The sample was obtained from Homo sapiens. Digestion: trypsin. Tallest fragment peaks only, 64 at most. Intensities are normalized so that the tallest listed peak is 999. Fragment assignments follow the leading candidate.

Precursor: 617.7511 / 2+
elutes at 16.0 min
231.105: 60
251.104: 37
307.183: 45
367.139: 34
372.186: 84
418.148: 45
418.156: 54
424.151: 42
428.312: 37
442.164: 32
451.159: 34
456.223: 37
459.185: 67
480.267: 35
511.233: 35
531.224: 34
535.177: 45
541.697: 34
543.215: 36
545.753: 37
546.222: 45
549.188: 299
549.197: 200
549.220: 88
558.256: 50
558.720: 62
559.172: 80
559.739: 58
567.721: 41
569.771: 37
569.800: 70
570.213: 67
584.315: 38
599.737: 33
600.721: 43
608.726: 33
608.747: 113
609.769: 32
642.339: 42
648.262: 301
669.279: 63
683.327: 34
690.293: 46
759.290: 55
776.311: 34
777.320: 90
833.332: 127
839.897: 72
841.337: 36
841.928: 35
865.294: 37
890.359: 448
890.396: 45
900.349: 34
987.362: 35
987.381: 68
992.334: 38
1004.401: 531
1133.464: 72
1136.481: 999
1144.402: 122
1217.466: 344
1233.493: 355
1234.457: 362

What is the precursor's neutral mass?
Evaluating 2 × (m/z − 1.00728) gives 1233.488 Da.

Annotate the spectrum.
418.148: y2 | 549.188: y3 | 648.262: y4 | 776.311: y5 | 833.332: y6 | 890.359: y7 | 1004.401: y8 | 1133.464: y9 | 459.185: b5 | 759.290: y5-NH3 | 987.381: y8-NH3 | 558.720: y9-NH3++ | 442.164: b5-NH3 | 570.213: b6-NH3 | 669.279: b7-NH3 | 608.747: precursor-H2O++

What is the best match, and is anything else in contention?
TENGGQVMY[+79.9663]R
Estimated confidence: 0.99

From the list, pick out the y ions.
y2, y3, y4, y5, y6, y7, y8 and y9.

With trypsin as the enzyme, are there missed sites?
No.